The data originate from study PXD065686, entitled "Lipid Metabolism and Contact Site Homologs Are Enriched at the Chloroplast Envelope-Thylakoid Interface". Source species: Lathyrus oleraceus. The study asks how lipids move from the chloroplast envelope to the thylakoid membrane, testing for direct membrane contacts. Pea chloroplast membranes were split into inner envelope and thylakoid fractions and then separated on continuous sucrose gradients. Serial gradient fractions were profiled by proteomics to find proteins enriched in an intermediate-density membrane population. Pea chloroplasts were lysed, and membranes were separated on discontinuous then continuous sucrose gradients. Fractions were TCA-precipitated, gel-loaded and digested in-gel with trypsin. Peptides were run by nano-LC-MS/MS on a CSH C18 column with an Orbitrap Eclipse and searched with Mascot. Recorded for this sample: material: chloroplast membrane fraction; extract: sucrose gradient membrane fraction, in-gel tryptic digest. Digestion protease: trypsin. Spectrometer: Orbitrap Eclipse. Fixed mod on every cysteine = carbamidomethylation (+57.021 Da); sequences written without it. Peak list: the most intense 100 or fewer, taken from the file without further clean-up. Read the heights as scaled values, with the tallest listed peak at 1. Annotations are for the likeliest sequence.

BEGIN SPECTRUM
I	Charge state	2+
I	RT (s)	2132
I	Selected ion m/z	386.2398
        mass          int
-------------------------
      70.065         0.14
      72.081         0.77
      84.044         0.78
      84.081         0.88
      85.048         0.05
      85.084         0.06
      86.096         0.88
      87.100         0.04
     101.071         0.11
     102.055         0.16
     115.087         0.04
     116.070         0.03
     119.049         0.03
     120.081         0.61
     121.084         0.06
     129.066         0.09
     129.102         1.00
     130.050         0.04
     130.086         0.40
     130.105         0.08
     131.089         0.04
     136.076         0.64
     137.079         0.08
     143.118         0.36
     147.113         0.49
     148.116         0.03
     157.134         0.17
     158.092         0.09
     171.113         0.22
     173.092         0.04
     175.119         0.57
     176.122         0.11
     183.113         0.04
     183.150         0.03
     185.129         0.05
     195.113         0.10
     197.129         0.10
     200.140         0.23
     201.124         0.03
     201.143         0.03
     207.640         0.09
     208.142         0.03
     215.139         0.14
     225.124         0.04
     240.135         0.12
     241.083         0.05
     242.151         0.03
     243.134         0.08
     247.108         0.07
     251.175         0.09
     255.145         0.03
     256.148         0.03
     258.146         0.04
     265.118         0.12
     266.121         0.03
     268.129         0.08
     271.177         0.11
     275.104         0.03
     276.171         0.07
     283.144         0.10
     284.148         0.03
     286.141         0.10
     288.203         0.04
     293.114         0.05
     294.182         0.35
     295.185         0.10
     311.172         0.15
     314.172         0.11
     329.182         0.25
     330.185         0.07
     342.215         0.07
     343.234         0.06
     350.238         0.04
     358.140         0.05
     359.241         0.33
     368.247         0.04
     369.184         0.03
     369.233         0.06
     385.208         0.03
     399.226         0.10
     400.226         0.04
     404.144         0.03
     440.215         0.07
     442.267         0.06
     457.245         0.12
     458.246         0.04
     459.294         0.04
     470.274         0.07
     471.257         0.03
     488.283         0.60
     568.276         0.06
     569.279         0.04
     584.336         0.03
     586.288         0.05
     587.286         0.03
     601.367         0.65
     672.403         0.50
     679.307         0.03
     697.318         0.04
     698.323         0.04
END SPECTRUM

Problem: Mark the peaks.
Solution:
86.096 immonium L/I
84.044 immonium E-H2O
72.081 immonium V
601.367 y5
488.283 y4
175.119 y1
672.403 y6
143.118 a2
359.241 y3
171.113 b2
102.055 immonium E
176.122 y1 isotope
271.177 y2-NH3
314.172 internal AIE
158.092 y1-NH3
342.215 y3-NH3
470.274 y4-H2O
85.048 immonium E-H2O isotope
288.203 y2
87.100 immonium L/I isotope
385.208 internal AIEA
471.257 y4-NH3
584.336 y5-NH3

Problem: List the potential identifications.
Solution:
- VAIEALR	firm
Probably co-isolated: AKELQEYFK, charge 3, m/z 385.87; its peaks: y1 147.113, b2 200.140, y2 294.182, b3 329.182, b4 442.267, y3 457.245, y4 586.288